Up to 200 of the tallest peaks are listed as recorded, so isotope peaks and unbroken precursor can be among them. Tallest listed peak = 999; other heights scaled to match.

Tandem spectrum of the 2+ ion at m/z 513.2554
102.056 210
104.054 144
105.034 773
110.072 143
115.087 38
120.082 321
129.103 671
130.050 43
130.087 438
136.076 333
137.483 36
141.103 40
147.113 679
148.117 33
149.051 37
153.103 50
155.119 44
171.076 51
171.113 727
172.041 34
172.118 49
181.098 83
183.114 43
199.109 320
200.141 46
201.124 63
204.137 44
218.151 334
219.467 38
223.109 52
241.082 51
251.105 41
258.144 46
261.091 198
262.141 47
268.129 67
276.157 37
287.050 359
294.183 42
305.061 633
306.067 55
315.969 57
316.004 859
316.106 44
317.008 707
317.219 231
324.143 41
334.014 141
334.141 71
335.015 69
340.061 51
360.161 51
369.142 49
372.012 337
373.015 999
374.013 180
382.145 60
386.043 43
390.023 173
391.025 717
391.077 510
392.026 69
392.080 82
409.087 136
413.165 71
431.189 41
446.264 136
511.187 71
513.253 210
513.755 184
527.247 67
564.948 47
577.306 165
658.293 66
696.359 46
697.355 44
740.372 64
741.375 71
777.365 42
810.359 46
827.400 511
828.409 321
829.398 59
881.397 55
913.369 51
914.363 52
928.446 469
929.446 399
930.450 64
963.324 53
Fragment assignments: 171.113 [a2], 147.113 [y1], 129.103 [y1-18], 827.400 [y7], 928.446 [y8], 130.087 [y1-17], 929.446 [y8 13C], 218.151 [y2], 136.076 [immonium Y], 828.409 [y7 13C], 199.109 [b2], 317.219 [y3], 102.056 [immonium E], 513.253 [p^2+], 513.755 [p^2+ 13C], 577.306 [y5], 104.054 [immonium M], 446.264 [y4], 181.098 [b2-18], 511.187 [int(SYME)], 268.129 [b3-18], 740.372 [y6], 930.450 [y8 13C2], 201.124 [y2-17], 382.145 [int(SYM)], 360.161 [int(MEV)], 172.118 [a2 13C], 258.144 [a3], 200.141 [y2-18], 431.189 [b4-18], 148.117 [y1 13C]
Match: PTSYMEVAK (confidence 0.99)
Modifications: none
Molecular formula: C45H72N10O15S
Mass error: +6.2 ppm
Bond coverage: 8 of 8
Protein: Proton-coupled zinc antiporter SLC30A1 (SLC30A1, Q9Y6M5)
Residues: 393-401
Observed mass: 1024.496 Da
Residues the ladder does not order: none

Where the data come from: The sample comes from Homo sapiens. Recorded for this sample: method: Q Exactive, LC-MS/MS. The method of fragmentation was HCD.